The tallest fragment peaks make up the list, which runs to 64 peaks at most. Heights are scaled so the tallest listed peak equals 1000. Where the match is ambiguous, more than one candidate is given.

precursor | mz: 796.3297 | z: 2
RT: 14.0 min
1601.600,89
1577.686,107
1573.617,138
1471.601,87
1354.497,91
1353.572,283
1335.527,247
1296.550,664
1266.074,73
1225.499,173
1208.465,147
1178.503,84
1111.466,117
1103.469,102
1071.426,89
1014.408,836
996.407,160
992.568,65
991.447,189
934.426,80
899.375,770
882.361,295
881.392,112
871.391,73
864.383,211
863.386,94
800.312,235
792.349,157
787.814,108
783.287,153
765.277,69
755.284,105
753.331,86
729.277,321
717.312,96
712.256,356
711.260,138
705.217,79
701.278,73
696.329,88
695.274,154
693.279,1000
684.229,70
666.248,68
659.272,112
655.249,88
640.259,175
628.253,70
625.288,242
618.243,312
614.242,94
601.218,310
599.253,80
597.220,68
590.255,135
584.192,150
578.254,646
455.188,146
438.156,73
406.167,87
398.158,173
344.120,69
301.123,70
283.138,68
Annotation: PNA internal (283.14); b4 (344.12); y6 (578.25); b7-NH3 (584.19); b7 (601.22); y7 (693.28); a9 (701.28); b9-H2O (711.26); b9-NH3 (712.26); b9 (729.28); b10-NH3 (783.29); precursor-NH3^2+ (787.81); y8 (792.35); b10 (800.31); y9 (863.39); a11 (871.39); b11-NH3 (882.36); b11 (899.38); y10 (934.43); y11 (991.45); b12-H2O (996.41); b12 (1014.41); y12-NH3 (1103.47); b13 (1111.47); b14-NH3 (1208.47); b14 (1225.50); b15 (1296.55); b16 (1353.57)
Peptide matches:
1. GGDNAGEGAAVDPNAGYG [almost certain]
PTMs: none | Elemental formula: C64H94N20O28 | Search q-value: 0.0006 | Termini: one end was not made by the enzyme | Stretches of unproven order: G1-N4, A5-E7, Y17-G18

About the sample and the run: Peptides were produced with trypsin as the protease. Mass spectrometer: timsTOF Pro.